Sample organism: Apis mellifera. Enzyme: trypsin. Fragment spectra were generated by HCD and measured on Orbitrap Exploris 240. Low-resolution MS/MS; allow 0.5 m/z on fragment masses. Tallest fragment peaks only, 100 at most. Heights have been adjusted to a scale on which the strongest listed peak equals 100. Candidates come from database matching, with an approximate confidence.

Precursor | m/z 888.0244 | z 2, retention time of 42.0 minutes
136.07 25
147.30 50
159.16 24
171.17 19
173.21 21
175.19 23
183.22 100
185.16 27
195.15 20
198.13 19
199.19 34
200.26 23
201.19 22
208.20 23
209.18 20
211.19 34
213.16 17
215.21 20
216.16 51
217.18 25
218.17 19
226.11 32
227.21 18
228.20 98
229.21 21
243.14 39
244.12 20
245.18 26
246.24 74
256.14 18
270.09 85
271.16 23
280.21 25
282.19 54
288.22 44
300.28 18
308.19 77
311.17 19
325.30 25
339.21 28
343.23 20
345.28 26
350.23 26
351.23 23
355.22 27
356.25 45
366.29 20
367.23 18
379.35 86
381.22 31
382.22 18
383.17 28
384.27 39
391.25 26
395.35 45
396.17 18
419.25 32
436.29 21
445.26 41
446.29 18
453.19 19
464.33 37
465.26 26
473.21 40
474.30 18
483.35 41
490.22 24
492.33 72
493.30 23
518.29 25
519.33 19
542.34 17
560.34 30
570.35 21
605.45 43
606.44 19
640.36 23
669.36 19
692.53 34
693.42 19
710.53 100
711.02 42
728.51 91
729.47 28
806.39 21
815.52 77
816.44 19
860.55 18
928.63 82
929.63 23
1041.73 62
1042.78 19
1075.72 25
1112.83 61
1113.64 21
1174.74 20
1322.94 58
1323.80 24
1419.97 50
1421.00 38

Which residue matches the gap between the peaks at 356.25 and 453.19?
A gap of 96.94 fits proline (P), residue mass 97.05.

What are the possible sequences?
INQPPIAIISPASQVVK - 0.99

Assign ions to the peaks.
147.30: y1, 211.19: b2-NH3, 228.20: b2, 246.24: y2, 339.21: b3-NH3, 345.28: y3, 356.25: b3, 436.29: b4-NH3, 453.19: b4, 560.34: y5, 710.53: y14^2 or y7-H2O, 728.51: y7, 729.47: y7 isotope, 815.52: y8, 816.44: y8 isotope, 928.63: y9, 929.63: y9 isotope, 1041.73: y10, 1042.78: y10 isotope, 1112.83: y11, 1113.64: y11 isotope, 1322.94: y13, 1323.80: y13 isotope, 1419.97: y14, 1421.00: y14 isotope

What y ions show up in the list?
y1, y2, y3, y5, y7, y8, y9, y10, y11, y13 and y14.